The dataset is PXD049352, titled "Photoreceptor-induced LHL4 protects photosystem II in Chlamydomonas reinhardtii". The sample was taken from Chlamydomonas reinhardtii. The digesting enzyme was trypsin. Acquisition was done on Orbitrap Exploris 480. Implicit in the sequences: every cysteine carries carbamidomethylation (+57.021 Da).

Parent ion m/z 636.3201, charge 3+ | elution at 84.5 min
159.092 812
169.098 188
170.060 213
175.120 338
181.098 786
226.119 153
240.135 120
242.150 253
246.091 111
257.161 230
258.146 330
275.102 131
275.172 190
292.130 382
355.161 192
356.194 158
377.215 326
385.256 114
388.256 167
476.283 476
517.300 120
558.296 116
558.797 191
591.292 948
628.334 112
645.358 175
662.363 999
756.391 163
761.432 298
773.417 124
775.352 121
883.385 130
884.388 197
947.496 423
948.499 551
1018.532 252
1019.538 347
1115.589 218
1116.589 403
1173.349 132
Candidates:
  LQNMGFTPAGEVWVTTR - 0.99
Modified residues: none
Elemental formula: C85H131N23O25S
Calculated monoisotopic mass: 1905.9407 Da
Error: -1.2 ppm
Intensity explained: 46%
Bonds covered: 10 of 16
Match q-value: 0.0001
Protein: Photosystem II stability/assembly factor (CHLRE_06g273700v5, A0A2K3DNI1)
Position in protein: 287-303
Protein's organism: Chlamydomonas reinhardtii
Residues the ladder does not order: L1-Q2, M4-T7, G10-E11
Fragment ions: 175.120 is y1 | 377.215 is y3 | 476.283 is y4 | 662.363 is y5 | 761.432 is y6 | 947.496 is y8 | 1018.532 is y9 | 1115.589 is y10 | 558.296 is y10²⁺ | 242.150 is b2 | 356.194 is b3 | 775.352 is b7-NH3 | 169.098 is PA internal | 226.119 is PAG internal | 246.091 is NM internal | 355.161 is PAGE internal | 159.092 is W immonium